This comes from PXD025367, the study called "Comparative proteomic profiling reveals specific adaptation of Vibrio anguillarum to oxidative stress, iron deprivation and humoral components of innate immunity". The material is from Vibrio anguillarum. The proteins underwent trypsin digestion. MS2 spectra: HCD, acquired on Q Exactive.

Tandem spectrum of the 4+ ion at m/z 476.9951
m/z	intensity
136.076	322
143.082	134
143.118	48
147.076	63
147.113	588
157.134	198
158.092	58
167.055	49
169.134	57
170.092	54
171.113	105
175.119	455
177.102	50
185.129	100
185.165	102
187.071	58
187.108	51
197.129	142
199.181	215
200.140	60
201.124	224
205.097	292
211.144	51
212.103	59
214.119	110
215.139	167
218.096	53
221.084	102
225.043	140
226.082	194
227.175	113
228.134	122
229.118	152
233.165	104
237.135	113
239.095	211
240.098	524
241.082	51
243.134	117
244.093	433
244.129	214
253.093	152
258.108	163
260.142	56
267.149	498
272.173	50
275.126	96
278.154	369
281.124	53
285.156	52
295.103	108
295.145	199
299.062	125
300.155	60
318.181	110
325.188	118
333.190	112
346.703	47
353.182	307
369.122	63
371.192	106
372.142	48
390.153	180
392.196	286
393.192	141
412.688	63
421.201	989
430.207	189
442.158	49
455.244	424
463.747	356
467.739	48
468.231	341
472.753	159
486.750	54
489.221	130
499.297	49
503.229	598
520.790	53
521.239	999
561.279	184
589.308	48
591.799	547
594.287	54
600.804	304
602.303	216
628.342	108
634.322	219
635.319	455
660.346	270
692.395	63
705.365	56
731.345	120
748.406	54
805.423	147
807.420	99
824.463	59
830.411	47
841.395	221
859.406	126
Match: EQLVHHDIIDAIENMK
Match probability: 99%
Modifications: none
Chemical formula: C82H133N23O27S
Calculated mass: 1903.9462 Da
Share of listed intensity explained: 40%
Bond coverage: 10 of 15
Source protein: ATP-dependent 6-phosphofructokinase (pfkA, A0A289GF54)
Residues: 290-305
Measured neutral mass: 1903.951 Da
What each peak is: y1 (147.11), y2 (278.15), y3 (392.20), y4 (521.24), y5 (634.32), y6 (705.37), y6++ (353.18), b2 (258.11), b3 (371.19), b7 (859.41), b7++ (430.21), b8++ (486.75), b10++ (600.80), y2-H2O (260.14), y4-H2O (503.23), b2-H2O (240.10), b2-NH3 (241.08), b5-H2O (589.31), b7-H2O (841.40), b7-H2O++ (421.20), b10-H2O++ (591.80), internal-IDA (300.16), internal-HHD (390.15), internal-VHHD (489.22)